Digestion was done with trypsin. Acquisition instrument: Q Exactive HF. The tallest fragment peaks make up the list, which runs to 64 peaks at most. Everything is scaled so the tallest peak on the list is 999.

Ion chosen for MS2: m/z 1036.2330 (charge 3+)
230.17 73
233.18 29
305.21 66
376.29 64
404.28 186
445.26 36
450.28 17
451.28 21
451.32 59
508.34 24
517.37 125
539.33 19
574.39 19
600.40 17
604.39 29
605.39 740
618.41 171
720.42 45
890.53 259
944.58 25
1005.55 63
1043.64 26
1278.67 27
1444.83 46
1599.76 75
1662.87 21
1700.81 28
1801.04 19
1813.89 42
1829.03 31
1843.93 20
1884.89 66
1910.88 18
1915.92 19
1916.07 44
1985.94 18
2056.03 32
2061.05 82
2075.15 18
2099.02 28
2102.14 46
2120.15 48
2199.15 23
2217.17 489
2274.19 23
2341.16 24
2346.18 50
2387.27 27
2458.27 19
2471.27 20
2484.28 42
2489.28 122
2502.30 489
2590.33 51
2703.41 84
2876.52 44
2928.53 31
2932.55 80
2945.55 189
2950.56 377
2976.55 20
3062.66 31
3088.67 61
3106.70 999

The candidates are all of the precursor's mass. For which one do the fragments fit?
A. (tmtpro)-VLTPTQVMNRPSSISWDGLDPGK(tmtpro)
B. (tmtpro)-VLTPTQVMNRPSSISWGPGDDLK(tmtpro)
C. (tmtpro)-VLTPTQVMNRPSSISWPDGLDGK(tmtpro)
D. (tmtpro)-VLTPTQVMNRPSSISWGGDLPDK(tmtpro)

Choose A, (tmtpro)-VLTPTQVMNRPSSISWDGLDPGK(tmtpro). The b and y ions that match come to 24 for A, 16 for B, 19 for C and 16 for D.

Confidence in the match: high
Fragment ions:
y(1) 451.32
y(2) 508.34
y(3) 605.39
y(4) 720.42
y(6) 890.53
y(7) 1005.55
y(9) 1278.67
y(13) 1662.87
y(20) 2489.28
y(21) 2590.33
y(22) 2703.41
b(1) 404.28
b(2) 517.37
b(3) 618.41
b(6) 944.58
b(7) 1043.64
b(10) 1444.83
b(14) 1829.03
b(15) 1916.07
b(16) 2102.14
b(17) 2217.17
b(18) 2274.19
b(19) 2387.27
b(20) 2502.30
y(20)-H2O 2471.27
b(3)-H2O 600.40
b(17)-H2O 2199.15
b(20)-H2O 2484.28
a(1) 376.29
a(14) 1801.04
p 3106.70
tag ion 305.21